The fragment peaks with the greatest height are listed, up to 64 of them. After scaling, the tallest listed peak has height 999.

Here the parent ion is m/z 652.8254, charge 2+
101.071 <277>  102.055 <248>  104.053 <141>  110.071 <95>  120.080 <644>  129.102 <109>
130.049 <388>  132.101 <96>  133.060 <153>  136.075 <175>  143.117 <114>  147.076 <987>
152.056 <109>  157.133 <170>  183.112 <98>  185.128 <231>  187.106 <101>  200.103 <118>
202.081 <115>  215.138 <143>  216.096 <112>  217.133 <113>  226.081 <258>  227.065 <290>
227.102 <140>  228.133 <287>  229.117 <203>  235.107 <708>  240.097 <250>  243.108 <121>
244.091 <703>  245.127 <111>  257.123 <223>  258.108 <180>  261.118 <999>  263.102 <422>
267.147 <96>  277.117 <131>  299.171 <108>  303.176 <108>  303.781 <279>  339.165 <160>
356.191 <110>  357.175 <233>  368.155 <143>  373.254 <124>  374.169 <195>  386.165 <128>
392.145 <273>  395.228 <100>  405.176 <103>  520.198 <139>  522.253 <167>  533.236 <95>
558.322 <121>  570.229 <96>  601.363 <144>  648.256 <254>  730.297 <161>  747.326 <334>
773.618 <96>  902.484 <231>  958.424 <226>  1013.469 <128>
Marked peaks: y1+ +Q at 147.076, y2+ +N at 261.118, y5+ +LAL at 558.322, b2+ +DF at 263.102, b3+ +E at 392.145, b4+ +Q at 520.198, b5+ +Q at 648.256, b6+ +V at 747.326, y1-NH3+ at 130.049, y2-H2O+ at 243.108, y2-NH3+ at 244.091, y3-H2O+ at 356.191, y3-NH3+ at 357.175, b6-NH3+ at 730.297, a2+ at 235.107, internal LA-CO at 157.133, internal LA at 185.128, internal QV at 228.133, internal EQ-H2O at 240.097, internal QQ at 257.123, internal EQ at 258.108, internal FE at 277.117, internal ALN at 299.171, internal EQQ-H2O at 368.155, internal EQQ at 386.165, internal FEQ at 405.176, internal FEQQ at 533.236, imm(Q) at 101.071, imm(E) at 102.055, imm(F) at 120.080
Best match: DFEQQVLALNQ
Assignment confidence: almost certain
Alternatives: none found
PTMs: none; Protein: Major antigen-like (LOC116302485, A0A6P8ILG1); Observed mass: 1303.636 Da; Peptide ends: one end was not made by the enzyme; Order not shown by the fragments: D1-F2, L7-L9

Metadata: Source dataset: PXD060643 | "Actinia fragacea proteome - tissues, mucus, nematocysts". Sample species: Actinia fragacea. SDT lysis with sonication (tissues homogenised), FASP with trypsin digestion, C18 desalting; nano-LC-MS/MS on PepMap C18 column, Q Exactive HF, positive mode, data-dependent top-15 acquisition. Sample conditions: extract: SDT buffer protein extract, trypsin digest. The proteins underwent trypsin digestion. Precursors were fragmented using HCD; instrument: Q Exactive HF.